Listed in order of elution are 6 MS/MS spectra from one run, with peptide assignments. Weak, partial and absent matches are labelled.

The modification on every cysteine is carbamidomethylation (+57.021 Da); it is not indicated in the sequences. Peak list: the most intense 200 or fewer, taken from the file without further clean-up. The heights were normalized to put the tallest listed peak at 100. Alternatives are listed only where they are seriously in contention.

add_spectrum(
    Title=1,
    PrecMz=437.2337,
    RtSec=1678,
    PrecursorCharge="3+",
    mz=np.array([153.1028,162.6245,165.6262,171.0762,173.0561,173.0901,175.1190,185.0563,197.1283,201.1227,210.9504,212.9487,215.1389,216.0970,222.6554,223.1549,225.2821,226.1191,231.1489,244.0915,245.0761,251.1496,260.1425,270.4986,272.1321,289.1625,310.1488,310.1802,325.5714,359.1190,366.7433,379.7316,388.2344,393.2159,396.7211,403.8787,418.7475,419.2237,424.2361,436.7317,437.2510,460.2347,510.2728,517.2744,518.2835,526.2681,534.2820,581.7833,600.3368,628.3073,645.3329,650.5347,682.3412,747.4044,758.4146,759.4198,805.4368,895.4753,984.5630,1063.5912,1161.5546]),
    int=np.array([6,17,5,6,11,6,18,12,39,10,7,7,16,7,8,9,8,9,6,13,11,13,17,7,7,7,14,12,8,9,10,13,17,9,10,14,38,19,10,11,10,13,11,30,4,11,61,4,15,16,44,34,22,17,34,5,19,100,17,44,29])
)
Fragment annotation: 175.1190 y1 +R; 289.1625 y2 +N; 388.2344 y3 +V; 517.2744 y4 +E; 645.3329 y5 +Q; 758.4146 y6 +L; 895.4753 y7 +H; 534.2820 y9^2+ +TA; 272.1321 y2-NH3; 628.3073 y5-NH3; 215.1389 a2; 310.1488 int TAH; 759.4198 y6 iso1
Proposed sequence: ELTAHLQEVNR (very high, 99%)
Mass error: +0.5 ppm
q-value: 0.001
Order not shown by the fragments: E1-L2, T3-A4

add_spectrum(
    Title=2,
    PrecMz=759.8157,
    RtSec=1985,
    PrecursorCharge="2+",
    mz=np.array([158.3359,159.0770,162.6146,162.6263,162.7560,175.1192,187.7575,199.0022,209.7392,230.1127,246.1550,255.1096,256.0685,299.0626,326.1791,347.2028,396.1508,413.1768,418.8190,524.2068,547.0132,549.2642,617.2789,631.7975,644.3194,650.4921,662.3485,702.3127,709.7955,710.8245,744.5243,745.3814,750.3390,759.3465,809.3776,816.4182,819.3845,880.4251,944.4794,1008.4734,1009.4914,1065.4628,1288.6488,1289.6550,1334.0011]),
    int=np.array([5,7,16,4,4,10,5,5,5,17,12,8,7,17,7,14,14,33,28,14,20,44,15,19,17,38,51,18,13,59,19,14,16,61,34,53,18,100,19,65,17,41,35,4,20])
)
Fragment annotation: 175.1192 y1 +R; 246.1550 y2 +A; 347.2028 y3 +T; 549.2642 y5 +SD; 662.3485 y6 +L; 809.3776 y7 +M[+15.9949]; 880.4251 y8 +A; 1008.4734 y9 +Q; 159.0770 b2 +TG; 745.3814 y7-CH4SO; 816.4182 y8-CH4SO; 944.4794 y9-CH4SO; 631.7975 y12-H3PO4^2+; 413.1768 b5-H3PO4; 710.8245 p-H3PO4^2+
Proposed sequence: TGS[+79.9663]NAQAM[+15.9949]LSDTAR (very high, 98%)
Mass error: -0.8 ppm
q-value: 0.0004
Protein: FXYD domain-containing ion transport regulator (LOC113059254, A0A6P6LIY0)
Order not shown by the fragments: T1-G2, S3-A5, S10-D11

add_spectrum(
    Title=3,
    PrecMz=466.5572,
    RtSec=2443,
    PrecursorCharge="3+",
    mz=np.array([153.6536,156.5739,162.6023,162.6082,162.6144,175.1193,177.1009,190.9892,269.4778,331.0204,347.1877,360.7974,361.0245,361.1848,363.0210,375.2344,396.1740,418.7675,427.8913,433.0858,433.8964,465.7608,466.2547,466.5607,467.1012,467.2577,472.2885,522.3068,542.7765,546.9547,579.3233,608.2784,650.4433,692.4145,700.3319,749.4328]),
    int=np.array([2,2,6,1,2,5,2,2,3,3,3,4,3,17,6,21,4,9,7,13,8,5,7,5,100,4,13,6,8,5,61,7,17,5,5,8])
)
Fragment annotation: 175.1193 y1 +R; 375.2344 y3 +SI; 522.3068 y4 +F; 579.3233 y5 +G; 692.4145 y6 +L; 749.4328 y7 +G; 542.7765 y10-H3PO4^2+; 608.2784 b6-H3PO4; 361.1848 b7-H3PO4^2+; 433.8964 p-H3PO4^3+; 466.5607 p^3+
Proposed sequence: SKS[+79.9663]HEGLGFSIR (moderate, 75%) / S[+79.9663]KSHEGLGFSIR (very low, 20%)
Same sequence; the site is what is uncertain.

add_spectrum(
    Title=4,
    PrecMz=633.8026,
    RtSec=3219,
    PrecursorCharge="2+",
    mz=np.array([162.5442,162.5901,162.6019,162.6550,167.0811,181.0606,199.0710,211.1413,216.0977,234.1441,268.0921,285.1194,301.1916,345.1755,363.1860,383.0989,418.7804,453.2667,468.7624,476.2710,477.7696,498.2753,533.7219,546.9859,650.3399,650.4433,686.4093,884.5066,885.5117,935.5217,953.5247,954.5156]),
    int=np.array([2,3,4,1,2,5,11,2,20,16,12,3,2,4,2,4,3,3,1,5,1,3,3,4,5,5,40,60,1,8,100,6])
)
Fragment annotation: 234.1441 y2 +SK; 363.1860 y3 +E; 476.2710 y4 +L; 686.4093 y6 +PL; 884.5066 y8 +PT; 216.0977 b2 +SQ; 383.0989 b3 +S[+79.9663]; 345.1755 y3-H2O; 953.5247 y9-H3PO4; 199.0710 b2-NH3; 285.1194 b3-H3PO4; 453.2667 int PLLE; 885.5117 y8 iso1
Proposed sequence: SQS[+79.9663]PTPLLESK (very high, 99%)
Mass error: +0.2 ppm
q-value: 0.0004
Protein: Bromodomain-containing protein 3a isoform X1 (brd3a, A0A6P6IWC5)
Order not shown by the fragments: S1-Q2, P4-T5, P6-L7, S10-K11

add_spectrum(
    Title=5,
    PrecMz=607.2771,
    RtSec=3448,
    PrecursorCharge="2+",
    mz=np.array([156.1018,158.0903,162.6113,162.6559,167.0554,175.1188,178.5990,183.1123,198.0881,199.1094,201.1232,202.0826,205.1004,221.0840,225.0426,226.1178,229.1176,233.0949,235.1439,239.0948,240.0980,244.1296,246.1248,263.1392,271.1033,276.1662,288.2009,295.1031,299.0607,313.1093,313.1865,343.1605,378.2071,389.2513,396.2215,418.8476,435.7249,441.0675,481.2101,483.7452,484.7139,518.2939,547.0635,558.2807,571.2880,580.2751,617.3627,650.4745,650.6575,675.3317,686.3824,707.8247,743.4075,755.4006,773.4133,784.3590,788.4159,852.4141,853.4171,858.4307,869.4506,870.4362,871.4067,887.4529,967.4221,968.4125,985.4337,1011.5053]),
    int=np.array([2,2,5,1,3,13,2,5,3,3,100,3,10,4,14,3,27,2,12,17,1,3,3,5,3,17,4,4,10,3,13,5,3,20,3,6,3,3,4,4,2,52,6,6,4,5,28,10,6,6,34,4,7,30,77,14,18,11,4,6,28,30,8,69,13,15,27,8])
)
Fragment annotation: 175.1188 y1 +R; 276.1662 y2 +T; 389.2513 y3 +I; 518.2939 y4 +E; 617.3627 y5 +V; 784.3590 y6 +S[+79.9663]; 985.4337 y8 +NS; 229.1176 b2 +DL; 343.1605 b3 +N; 158.0903 y1-NH3; 686.3824 y6-H3PO4; 773.4133 y7-H3PO4; 887.4529 y8-H3PO4; 967.4221 y8-H2O; 968.4125 y8-NH3; 201.1232 a2; 202.0826 int NS
Proposed sequence: DLNSS[+79.9663]VEITR (very high, 99%)
Mass error: +0.7 ppm
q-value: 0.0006
Order not shown by the fragments: D1-L2

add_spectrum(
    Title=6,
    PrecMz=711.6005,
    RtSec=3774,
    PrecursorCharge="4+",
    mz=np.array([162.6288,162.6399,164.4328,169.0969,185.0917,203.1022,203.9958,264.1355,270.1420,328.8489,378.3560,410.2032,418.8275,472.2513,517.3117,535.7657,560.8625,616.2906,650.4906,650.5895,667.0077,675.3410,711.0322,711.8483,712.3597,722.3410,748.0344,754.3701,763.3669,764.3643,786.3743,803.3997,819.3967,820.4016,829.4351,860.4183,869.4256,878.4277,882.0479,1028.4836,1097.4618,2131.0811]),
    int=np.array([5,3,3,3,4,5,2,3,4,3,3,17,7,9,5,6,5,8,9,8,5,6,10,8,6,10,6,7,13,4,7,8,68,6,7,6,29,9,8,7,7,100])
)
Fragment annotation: 472.2513 y4; 722.3410 y6 +SY; 819.3967 y7 +P; 410.2032 y7^2+; 786.3743 b14^2+; 878.4277 b16^2+ +PS; 535.7657 y10-H2O^2+; 829.4351 b16-H3PO4^2+; 869.4256 b16-H2O^2+; 270.1420 int PAT; 820.4016 y7 iso1
Proposed sequence: EGS[+79.9663]PQDKRPVQAVVPSPATPSYPAER (low, 55%) / EGSPQDKRPVQAVVPS[+79.9663]PATPSYPAER (very low, 5%)
Same sequence; the site is what is uncertain.

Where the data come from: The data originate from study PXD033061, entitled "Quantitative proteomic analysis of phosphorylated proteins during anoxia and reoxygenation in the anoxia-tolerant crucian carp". Origin (species): Carassius carassius. The sample: material: brain; extract: phosphopeptides (TiO2 enrichment). Cleaved with trypsin. For these measurements the instrument was Q Exactive.